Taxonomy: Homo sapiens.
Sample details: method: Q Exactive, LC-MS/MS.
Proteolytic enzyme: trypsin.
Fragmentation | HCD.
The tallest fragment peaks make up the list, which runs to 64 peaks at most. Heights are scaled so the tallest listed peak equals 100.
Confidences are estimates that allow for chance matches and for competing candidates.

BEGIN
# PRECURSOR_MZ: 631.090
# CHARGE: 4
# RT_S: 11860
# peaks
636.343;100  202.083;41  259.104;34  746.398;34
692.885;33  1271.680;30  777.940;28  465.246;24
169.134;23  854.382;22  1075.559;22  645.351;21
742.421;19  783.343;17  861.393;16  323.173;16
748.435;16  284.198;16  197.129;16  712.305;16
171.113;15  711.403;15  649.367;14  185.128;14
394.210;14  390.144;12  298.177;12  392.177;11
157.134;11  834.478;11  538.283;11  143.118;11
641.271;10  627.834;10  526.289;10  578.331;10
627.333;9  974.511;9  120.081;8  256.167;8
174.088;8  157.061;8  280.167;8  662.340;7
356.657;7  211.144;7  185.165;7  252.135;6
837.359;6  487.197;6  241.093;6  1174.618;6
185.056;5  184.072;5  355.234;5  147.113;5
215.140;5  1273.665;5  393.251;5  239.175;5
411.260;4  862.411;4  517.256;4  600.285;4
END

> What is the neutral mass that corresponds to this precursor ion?
Evaluating 4 × (m/z − 1.00728) gives 2520.331 Da.

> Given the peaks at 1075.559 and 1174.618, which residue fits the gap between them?
The spacing comes out at 99.059. That corresponds to valine (V), residue mass 99.068.

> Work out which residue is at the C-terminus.
Lysine (K).

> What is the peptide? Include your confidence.
1. NSGMPPGAAAIAVLPVTLDTPMNRK | 99%

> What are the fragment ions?
- internal AV-CO, 143.118
- y1+, 147.113
- internal AI-CO, 157.134
- internal PV-CO, 169.134
- internal AV, 171.113
- a2+, 174.088
- b2-H2O+, 184.072
- b2-NH3+, 185.056
- internal AI, 185.128
- internal PV, 197.129
- b2+, 202.083
- internal LP, 211.144
- internal TL, 215.140
- b3-H2O+, 241.093
- internal PPG, 252.135
- internal AAI, 256.167
- b3+, 259.104
- internal PVT-H2O, 280.167
- internal IAV, 284.198
- internal PVT, 298.177
- internal PPGA, 323.173
- internal AIAV, 355.234
- b4+, 390.144
- internal PPGAA, 394.210
- internal LPVT, 411.260
- internal PPGAAA, 465.246
- b5+, 487.197
- internal PVTLD, 526.289
- y9++, 538.283
- y11-H2O++, 627.333
- y11-NH3++, 627.834
- y11++, 636.343
- b7+, 641.271
- y5+, 645.351
- y12++, 692.885
- y21+++, 711.403
- b8+, 712.305
- y13++, 742.421
- y6+, 746.398
- y14++, 777.940
- b9+, 783.343
- y15++, 834.478
- b10-NH3+, 837.359
- b10+, 854.382
- y8+, 974.511
- y9+, 1075.559
- y10+, 1174.618
- y11+, 1271.680

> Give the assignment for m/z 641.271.
The peak at m/z 641.271 is assigned to b7+, which represents the first 7 residues (NSGMPPG), charge 1+.

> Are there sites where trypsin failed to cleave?
1: after R24.

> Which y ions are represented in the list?
y1, y5, y6, y8, y9, y10, y11, y12, y13, y14, y15 and y21.